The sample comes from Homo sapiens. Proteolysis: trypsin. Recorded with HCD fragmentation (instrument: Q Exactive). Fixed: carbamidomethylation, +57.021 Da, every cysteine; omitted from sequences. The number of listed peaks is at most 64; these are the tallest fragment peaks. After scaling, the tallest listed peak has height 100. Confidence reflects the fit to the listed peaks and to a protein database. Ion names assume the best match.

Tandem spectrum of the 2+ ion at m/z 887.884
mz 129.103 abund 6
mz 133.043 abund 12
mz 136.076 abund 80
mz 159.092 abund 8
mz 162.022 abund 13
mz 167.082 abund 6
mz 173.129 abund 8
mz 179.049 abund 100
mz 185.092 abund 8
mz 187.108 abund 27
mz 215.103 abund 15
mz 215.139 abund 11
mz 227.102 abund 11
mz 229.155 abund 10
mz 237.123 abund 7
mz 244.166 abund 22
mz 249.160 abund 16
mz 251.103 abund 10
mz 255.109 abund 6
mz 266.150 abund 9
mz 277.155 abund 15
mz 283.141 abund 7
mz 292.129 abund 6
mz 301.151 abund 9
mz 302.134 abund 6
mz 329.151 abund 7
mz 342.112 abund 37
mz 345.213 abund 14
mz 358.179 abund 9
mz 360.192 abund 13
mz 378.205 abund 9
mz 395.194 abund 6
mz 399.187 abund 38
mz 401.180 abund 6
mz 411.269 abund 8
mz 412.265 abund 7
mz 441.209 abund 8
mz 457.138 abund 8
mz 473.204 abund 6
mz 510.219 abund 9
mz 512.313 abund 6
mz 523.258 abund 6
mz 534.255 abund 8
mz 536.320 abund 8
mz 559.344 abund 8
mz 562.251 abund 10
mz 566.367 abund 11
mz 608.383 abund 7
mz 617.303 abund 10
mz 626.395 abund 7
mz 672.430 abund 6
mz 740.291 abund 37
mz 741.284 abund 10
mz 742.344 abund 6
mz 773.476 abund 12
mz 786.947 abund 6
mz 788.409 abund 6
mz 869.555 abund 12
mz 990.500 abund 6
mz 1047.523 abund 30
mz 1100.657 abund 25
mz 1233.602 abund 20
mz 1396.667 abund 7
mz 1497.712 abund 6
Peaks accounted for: immonium C(cam) = 133.043, immonium Y = 136.076, y1 = 179.049, b3-18 = 283.141, b3 = 301.151, int(SVD) = 302.134, y2 = 342.112, int(PSVD) = 399.187, b5-18 = 441.209, y3 = 457.138, int(PSVDY) = 562.251, y6 = 740.291
Leading candidate: NSVTGGTAAFEPSVDYC
Reliability: good
Modified residues: only the fixed ones
Chemical formula: C75H111N19O29S
Cleavages seen: 5 of 16
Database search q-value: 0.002
Protein match: Multifunctional protein CAD (CAD, P27708)
Position in protein: 720-736
Taxon: Homo sapiens
Peptide ends: one end was not made by the enzyme
Residues whose order the peaks leave open: N1-V3, T4-E11, P12-V14